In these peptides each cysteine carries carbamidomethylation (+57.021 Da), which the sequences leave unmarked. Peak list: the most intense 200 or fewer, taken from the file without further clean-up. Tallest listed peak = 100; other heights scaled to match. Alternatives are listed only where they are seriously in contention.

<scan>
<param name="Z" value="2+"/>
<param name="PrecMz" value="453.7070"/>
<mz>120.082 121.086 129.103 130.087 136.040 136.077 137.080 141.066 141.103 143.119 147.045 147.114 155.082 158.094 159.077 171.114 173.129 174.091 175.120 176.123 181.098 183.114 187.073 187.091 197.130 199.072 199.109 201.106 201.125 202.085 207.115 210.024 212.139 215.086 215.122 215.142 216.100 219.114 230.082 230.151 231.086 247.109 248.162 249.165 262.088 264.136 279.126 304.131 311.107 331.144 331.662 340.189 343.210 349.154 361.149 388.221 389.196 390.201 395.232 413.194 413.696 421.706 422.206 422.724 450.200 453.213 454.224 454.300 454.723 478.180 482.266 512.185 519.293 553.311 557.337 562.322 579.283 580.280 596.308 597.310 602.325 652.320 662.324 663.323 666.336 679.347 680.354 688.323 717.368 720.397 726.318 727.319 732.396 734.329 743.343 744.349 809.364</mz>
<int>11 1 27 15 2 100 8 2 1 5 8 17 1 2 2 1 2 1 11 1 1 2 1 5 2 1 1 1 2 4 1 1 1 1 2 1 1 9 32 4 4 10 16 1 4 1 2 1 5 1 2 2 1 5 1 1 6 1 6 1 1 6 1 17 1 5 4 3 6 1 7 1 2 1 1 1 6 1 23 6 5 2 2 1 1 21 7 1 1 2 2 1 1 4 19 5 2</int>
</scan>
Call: YM(ox)NSFTK (0.99)
Modifications: oxidation on M2
Elemental formula: C40H59N9O13S
Calculated monoisotopic mass: 905.3953 Da
Precursor mass error: +4.6 ppm
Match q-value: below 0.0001
Observed mass: 905.399 Da
Labelled peaks: 120.08 = imm F; 121.09 = imm F 13C; 129.10 = y1-H2O; 130.09 = y1-NH3; 136.08 = imm Y; 137.08 = imm Y 13C; 147.11 = y1; 202.09 = int NS; 230.15 = y2-H2O; 247.11 = b2-CH4SO; 248.16 = y2; 249.17 = y2 13C; 262.09 = int M(ox)N; 311.11 = b2; 331.14 = int NSF-H2O; 349.15 = int NSF; 395.23 = y3; 421.71 = prec-CH4SO(2+); 422.21 = prec-CH4SO(2+) 13C; 450.20 = int NSFT; 482.27 = y4; 512.19 = b4; 579.28 = y5-NH3; 596.31 = y5; 597.31 = y5 13C; 679.35 = y6-CH4SO; 680.35 = y6-CH4SO 13C; 726.32 = y6-NH3; 727.32 = y6-NH3 13C; 743.34 = y6; 744.35 = y6 13C

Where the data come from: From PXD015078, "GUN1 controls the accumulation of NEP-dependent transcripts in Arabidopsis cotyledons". The specimen is from Arabidopsis thaliana. Conditions of this sample: strain: Col-0; genotype: wild type; material: seedlings (cotyledons); treatment: lincomycin; time: 6 days after sowing; extract: soluble protein fraction. Digest: trypsin. The spectra were recorded on Q Exactive.